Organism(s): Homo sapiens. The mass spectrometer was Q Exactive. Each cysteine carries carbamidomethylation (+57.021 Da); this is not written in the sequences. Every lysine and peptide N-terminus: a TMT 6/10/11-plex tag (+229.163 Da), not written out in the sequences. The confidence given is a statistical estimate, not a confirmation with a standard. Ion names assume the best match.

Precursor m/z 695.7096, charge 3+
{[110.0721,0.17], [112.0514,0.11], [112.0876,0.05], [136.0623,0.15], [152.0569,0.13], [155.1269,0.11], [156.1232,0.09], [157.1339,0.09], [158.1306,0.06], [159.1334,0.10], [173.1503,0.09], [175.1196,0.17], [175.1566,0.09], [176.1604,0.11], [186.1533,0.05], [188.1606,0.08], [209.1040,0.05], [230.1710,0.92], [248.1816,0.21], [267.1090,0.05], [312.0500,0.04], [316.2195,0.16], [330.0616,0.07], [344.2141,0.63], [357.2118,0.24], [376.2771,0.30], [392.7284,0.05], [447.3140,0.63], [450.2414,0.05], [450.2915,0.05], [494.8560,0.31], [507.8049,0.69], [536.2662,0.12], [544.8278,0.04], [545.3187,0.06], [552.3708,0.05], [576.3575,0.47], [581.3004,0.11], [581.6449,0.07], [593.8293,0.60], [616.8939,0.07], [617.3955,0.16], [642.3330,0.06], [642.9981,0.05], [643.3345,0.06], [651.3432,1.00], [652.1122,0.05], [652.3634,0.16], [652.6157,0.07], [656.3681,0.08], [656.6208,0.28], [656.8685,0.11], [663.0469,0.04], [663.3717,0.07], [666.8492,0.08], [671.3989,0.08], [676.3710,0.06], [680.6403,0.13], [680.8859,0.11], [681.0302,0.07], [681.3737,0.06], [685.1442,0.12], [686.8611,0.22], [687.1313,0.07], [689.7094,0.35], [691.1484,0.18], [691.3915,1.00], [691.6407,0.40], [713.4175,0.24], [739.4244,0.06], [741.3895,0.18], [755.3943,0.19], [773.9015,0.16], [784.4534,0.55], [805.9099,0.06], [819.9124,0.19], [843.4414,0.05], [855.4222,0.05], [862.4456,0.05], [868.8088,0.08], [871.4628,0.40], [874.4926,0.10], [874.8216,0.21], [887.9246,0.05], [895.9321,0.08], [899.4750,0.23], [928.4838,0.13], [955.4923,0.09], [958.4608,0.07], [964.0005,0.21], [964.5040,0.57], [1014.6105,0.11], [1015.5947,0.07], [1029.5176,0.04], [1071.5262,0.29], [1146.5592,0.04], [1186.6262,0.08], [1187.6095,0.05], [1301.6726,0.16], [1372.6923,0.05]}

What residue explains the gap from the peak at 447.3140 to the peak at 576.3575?
The interval measures 129.0435 and matches glutamate (E), residue mass 129.0426.

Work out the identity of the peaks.
m/z 651.3432: b8++
m/z 230.1710: whole tag
m/z 507.8049: b5++
m/z 344.2141: b1
m/z 447.3140: y2
m/z 593.8293: b7++
m/z 784.4534: y5
m/z 576.3575: y3
m/z 871.4628: y12++
m/z 689.7094: precursor-H2O+++
m/z 376.2771: y1
m/z 1071.5262: y8
m/z 357.2118: y4++
m/z 713.4175: y4
m/z 899.4750: y6
m/z 686.8611: b9++
m/z 755.3943: b10++
m/z 819.9124: b11++
m/z 110.0721: immonium H
m/z 316.2195: a1
m/z 1301.6726: b8
m/z 536.2662: y8++
m/z 1014.6105: b5
m/z 671.3989: internal PTKD
m/z 642.3330: b8-H2O++
m/z 843.4414: internal PTKDGD
m/z 450.2414: y6++
m/z 209.1040: internal AH
m/z 855.4222: b12++
m/z 267.1090: internal HE
m/z 392.7284: y5++
m/z 450.2915: b4++

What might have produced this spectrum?
NPTKDGDDAHEAK
Posterior probability: 99%
Other possibilities: n/a

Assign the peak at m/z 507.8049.
Ion: b5++. m/z: 507.8049. Corresponds to the first 5 residues (NPTKD), charge 2+.

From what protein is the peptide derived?
Integrin alpha-6 (ITGA6, P23229), residues 726 to 738.

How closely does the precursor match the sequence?
m/z calculated: 695.7108. Resulting error: -1.8 ppm.